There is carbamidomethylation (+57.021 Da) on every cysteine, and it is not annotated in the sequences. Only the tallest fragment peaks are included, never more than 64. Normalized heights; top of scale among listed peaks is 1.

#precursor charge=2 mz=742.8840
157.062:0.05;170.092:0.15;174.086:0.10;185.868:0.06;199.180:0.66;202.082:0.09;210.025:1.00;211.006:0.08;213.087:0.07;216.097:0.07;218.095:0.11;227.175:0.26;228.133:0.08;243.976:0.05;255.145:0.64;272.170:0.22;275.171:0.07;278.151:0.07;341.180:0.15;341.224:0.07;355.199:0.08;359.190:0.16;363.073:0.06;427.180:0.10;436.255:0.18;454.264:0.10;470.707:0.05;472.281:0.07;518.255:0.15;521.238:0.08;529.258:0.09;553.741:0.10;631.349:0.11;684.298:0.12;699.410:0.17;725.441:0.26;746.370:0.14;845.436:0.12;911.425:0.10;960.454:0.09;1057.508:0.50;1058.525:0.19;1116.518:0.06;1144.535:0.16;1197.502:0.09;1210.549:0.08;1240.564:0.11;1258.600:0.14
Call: LINSPDVDINEQK
Match probability: 99%
Modified residues: none
Molecular formula: C63H105N17O24
Monoisotopic mass: 1483.7518 Da
Matched intensity: 36%
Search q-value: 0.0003
Order taken from the database: N10-E11, Q12-K13
Peak annotations: a2 (199.180); b2 (227.175); y2 (275.171); b3 (341.224); internal PDVD (427.180); y4 (518.255); y9²⁺ (529.258); y5 (631.349); y6 (746.370); y7 (845.436); y8 (960.454); y9 (1057.508); y10 (1144.535); y11-H2O (1240.564); y11 (1258.600)

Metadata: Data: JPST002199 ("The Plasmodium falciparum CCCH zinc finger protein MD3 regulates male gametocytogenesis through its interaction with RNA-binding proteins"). The sample: organism: Plasmodium falciparum. Protein cleavage by trypsin. Fragmentation | HCD.